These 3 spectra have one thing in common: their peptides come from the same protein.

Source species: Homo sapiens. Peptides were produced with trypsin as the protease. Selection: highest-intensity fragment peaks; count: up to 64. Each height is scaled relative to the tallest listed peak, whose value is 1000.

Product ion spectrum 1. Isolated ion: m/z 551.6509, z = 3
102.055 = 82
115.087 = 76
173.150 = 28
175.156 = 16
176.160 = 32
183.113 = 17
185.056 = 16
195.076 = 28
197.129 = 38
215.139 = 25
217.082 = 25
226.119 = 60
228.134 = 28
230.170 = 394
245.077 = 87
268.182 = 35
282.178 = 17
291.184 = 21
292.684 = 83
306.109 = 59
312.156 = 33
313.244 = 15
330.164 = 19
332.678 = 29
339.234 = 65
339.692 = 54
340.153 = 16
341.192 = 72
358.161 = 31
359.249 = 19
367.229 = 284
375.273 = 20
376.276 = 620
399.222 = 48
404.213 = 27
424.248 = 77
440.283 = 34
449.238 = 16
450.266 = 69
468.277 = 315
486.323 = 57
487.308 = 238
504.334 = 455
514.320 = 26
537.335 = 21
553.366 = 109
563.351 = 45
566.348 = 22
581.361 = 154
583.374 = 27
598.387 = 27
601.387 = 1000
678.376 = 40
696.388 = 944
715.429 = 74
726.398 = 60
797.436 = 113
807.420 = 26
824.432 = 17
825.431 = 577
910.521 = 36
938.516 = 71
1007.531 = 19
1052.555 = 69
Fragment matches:
ion	m/z
immonium E	102.055
internal-TL-18	197.129
internal-TL	215.139
internal-DE-28	217.082
internal-PQ	226.119
internal-LN	228.134
whole tag	230.170
internal-DE	245.077
b3-18^2	282.178
b3^2	291.184
y3-17^2	292.684
internal-TLD-18	312.156
internal-TLD	330.164
a1	339.234
b4-18^2	339.692
internal-LDE-18	340.153
internal-LDE	358.161
y1-17	359.249
b1	367.229
y1	376.276
b5-18^2	404.213
a2	440.283
b2-18	450.266
b2	468.277
y2-18	486.323
y2-17	487.308
y2	504.334
a3	553.366
b3-18	563.351
b3	581.361
y3-18	583.374
y3	601.387
b4-18	678.376
b4	696.388
y4	715.429
a5	797.436
b5-18	807.420
b5	825.431
a6	910.521
b6	938.516
b7	1052.555
Likeliest peptide: [+229.1629]-HTLDELNPQK[+229.1629]
Posterior probability: 99%

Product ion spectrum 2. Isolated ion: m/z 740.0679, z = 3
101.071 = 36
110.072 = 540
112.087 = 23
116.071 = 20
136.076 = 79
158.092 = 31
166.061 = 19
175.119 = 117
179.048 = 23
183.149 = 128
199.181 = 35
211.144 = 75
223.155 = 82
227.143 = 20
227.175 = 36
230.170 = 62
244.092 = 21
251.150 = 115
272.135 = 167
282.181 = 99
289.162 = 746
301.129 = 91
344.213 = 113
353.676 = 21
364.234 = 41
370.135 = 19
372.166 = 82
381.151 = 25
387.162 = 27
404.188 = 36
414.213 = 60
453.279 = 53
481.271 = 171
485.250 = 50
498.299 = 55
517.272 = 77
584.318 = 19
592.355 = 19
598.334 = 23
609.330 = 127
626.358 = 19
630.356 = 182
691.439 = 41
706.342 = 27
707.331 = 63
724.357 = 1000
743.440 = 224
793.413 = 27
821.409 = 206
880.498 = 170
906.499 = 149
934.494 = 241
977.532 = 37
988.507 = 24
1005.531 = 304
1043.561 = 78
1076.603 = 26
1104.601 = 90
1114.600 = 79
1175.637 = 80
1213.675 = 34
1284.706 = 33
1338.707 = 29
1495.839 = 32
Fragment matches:
ion	m/z
immonium Q	101.071
immonium H	110.072
immonium R-17	112.087
immonium Y	136.076
y1-17	158.092
y1	175.119
internal-PL-28	183.149
internal-LI-28	199.181
internal-PL	211.144
internal-HL-28	223.155
internal-LI	227.175
whole tag	230.170
internal-QD	244.092
internal-HL	251.150
y2-17	272.135
internal-PLA	282.181
y2	289.162
internal-YH	301.129
b1	344.213
b4-18^2	353.676
internal-HLI	364.234
internal-AYH	372.166
internal-HQD	381.151
y3-17	387.162
y3	404.188
internal-YHL	414.213
a2	453.279
b2	481.271
internal-AYHL	485.250
y4	517.272
y10-18^2	598.334
b3	609.330
y5	630.356
b4-18	706.342
b4-17	707.331
b4	724.357
y6	743.440
a5	793.413
b5	821.409
y7	880.498
a6	906.499
b6	934.494
a7	977.532
b7-17	988.507
b7	1005.531
y8	1043.561
a8	1076.603
b8	1104.601
y9	1114.600
b9	1175.637
y10	1213.675
y11	1284.706
b10	1338.707
Likeliest peptide: [+229.1629]-NHQDPLAVAYHLIIDNR
Posterior probability: 99%

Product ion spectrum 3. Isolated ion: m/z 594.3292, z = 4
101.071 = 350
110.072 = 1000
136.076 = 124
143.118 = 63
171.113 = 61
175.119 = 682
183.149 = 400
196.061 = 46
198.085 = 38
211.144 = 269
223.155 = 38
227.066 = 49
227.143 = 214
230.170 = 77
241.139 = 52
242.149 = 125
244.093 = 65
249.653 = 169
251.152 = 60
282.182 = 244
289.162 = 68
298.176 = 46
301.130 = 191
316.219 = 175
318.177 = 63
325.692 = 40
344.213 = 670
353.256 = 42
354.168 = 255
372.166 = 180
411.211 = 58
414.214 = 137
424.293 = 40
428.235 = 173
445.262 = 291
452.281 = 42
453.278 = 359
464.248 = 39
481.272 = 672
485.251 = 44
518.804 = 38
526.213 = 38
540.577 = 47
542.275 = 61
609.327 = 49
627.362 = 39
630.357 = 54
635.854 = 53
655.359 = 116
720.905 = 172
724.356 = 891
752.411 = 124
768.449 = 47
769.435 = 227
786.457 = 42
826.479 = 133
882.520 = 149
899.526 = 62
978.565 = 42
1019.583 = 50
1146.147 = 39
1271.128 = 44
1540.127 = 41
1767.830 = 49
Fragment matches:
ion	m/z
immonium Q	101.071
immonium H	110.072
immonium Y	136.076
internal-AV-28	143.118
internal-AV	171.113
y1	175.119
internal-PL-28	183.149
internal-PL	211.144
internal-HL-28	223.155
whole tag	230.170
b2^2	241.139
internal-AVA	242.149
internal-QD	244.093
internal-HL	251.152
internal-PLA	282.182
internal-YH	301.130
a1	316.219
b1	344.213
b4-17^2	354.168
internal-AYH	372.166
b5^2	411.211
internal-YHL	414.214
y3-17	428.235
y3	445.262
a2	453.278
b2-17	464.248
b2	481.272
internal-AYHL	485.251
y8^2	518.804
y4-18	542.275
b3	609.327
y10^2	635.854
y5-18	655.359
y12^2	720.905
b4	724.356
y6-18	768.449
y6-17	769.435
y6	786.457
y7-17	882.520
y8-17	1019.583
Likeliest peptide: [+229.1629]-NHQDPLAVAYHLIIDNRR
Posterior probability: 99%

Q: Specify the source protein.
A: 5'-AMP-activated protein kinase catalytic subunit alpha-1 (PRKAA1, Q13131).

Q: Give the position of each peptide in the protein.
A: NHQDPLAVAYHLIIDNR (326-342), NHQDPLAVAYHLIIDNRR (326-343), HTLDELNPQK (387-396).

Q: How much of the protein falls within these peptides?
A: Out of 559 residues, 28; that is 5%.